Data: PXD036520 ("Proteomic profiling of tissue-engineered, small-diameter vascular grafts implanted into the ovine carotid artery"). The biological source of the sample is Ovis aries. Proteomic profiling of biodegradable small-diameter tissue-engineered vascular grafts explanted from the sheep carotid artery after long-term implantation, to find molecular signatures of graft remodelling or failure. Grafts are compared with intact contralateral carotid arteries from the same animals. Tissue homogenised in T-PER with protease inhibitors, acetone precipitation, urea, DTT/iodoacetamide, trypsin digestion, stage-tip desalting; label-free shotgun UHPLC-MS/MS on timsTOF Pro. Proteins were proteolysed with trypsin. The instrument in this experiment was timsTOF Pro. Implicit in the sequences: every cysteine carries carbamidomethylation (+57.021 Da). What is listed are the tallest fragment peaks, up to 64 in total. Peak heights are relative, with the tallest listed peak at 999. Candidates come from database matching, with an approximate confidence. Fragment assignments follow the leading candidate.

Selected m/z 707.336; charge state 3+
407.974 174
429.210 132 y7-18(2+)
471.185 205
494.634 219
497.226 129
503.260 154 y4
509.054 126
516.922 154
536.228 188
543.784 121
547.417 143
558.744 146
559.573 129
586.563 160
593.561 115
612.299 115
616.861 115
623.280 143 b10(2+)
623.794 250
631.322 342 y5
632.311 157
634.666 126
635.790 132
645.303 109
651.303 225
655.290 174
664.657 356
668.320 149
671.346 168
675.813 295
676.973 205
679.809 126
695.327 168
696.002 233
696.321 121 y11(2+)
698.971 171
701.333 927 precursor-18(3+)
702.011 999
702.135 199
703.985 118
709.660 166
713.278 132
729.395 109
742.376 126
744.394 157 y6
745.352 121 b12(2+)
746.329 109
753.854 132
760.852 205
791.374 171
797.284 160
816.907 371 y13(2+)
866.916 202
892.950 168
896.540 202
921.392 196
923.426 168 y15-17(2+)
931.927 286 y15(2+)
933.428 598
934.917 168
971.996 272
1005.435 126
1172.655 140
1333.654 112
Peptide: EKDDIQRAECMLQQAER (highly likely)
Chemical formula: C84H142N28O32S2
Calculated mass: 2118.9786 Da
Intensity explained: 22%
Measured neutral mass: 2118.986 Da
Order not shown by the fragments: E1-K2, I5-Q6, R7-C10, Q14-R17